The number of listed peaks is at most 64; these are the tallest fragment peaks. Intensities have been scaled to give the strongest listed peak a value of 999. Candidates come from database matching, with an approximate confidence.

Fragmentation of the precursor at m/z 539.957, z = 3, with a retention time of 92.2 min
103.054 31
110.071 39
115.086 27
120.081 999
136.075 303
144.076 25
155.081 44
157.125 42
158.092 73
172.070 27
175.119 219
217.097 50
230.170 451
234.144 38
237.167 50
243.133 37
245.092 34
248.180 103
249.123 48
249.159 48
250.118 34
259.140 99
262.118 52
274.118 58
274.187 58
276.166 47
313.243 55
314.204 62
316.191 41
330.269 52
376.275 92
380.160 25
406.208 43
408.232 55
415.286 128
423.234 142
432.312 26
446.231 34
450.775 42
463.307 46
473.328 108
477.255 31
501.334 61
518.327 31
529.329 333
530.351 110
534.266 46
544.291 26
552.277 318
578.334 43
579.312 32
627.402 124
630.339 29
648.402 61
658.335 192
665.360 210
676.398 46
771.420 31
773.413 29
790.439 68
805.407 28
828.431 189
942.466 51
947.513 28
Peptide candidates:
* K(tmt)GNFNYIEFTR (highly likely, 85%)
* (tmt)-KGNFNYIEFTR (less likely, 15%)
The doubt is over which residue is modified.
Modified residues: a TMT 6/10/11-plex tag on K1 | Molecular formula: C72[13C]4H113N18[15N]O20 | Theoretical neutral mass: 1616.8514 Da | Explained intensity: 69% | Precursor neutral mass: 1616.849 Da | Residues whose order the peaks leave open: K1-G2
Interpreted peaks under the best match: immonium F at 120.081; intact tag at 230.170; b3 at 529.329; y4 at 552.277; immonium Y at 136.075; y1 at 175.119; y5 at 665.360; y6 at 828.431; y3 at 423.234; b2 at 415.286; y2-NH3 at 259.140; y1-NH3 at 158.092; b5 at 790.439; a4 at 648.402; a3 at 501.334; a1 at 330.269; int NF at 262.118; y7 at 942.466; int FT at 249.123; y2 at 276.166; b4 at 676.398; y4-H2O at 534.266; y3-NH3 at 406.208; int IE at 243.133; b6^2+ at 477.255; b5-NH3 at 773.413; int GN at 172.070; int GN-CO at 144.076

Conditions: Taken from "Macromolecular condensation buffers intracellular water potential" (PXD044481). The biological source of the sample is Mus musculus. The sample: material: primary lung fibroblasts; tmt channels: control, hypoosmotic, hyperosmotic, low temperature, high temperature (duplicates) mixed in one run. Protease used: trypsin. Precursors were fragmented using HCD; instrument: Q Exactive.